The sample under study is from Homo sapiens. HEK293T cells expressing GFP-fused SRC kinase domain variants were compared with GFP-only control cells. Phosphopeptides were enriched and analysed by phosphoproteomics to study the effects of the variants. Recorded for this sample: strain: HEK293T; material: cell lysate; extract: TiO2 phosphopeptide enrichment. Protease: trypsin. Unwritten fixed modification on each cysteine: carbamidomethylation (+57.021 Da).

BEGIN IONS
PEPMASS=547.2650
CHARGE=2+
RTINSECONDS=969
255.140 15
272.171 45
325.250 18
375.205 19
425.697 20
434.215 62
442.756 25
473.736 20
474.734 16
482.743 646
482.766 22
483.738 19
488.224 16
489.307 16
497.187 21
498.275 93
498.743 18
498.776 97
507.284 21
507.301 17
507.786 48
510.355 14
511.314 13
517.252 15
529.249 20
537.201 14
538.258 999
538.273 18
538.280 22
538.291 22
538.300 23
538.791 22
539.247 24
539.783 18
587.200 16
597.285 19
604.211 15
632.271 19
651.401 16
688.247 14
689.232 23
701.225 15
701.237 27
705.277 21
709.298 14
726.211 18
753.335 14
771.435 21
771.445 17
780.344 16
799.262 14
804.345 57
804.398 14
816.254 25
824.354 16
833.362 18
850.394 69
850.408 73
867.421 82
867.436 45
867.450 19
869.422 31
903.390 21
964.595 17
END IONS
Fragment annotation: 272.171 -> y2 | 425.697 -> y6-NH3++ | 434.215 -> y6++ | 482.743 -> y7++ | 497.187 -> int PY[+79.9663]R | 498.275 -> prec-H3PO4++ | 498.776 -> prec-H3PO4++ isotope | 538.258 -> prec-H2O++ | 705.277 -> b5-H2O | 753.335 -> y5-NH3 | 804.345 -> b6-H2O | 850.394 -> y6-NH3 | 867.421 -> y6
Candidates:
* EPPY[+79.9663]RVPR - good
Bond coverage: 3 of 7
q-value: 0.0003
Protein: Matrin-3 (MATR3, P43243)
Precursor neutral mass: 1092.515 Da
Order taken from the database: P3-V6, P7-R8